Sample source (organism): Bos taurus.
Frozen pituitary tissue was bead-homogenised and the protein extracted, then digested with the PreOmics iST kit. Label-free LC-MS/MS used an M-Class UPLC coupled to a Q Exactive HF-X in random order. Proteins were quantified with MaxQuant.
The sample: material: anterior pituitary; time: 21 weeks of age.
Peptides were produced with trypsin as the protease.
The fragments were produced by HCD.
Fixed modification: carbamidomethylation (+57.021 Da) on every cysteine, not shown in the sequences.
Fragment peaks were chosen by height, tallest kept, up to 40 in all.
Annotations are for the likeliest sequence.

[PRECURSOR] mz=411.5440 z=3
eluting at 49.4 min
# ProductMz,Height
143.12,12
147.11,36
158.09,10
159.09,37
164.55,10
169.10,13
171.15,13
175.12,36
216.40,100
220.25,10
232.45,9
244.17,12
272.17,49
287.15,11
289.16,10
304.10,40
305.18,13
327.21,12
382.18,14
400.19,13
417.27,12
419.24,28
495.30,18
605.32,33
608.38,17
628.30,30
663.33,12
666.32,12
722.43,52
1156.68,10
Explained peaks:
175.12  y1 +R
272.17  y2 +P
419.24  y3 +F
605.32  y4 +W
400.19  b3 +ERN
628.30  b5 +LD
158.09  y1-17
382.18  b3-18
159.09  W immonium
Assignment: ERNLDWFPR
Conf.: 0.99
Modifications: none
Molecular formula: C56H81N17O15
Theoretical neutral mass: 1231.6098 Da
Intensity explained: 36%
Order not shown by the fragments: E1-N3, L4-D5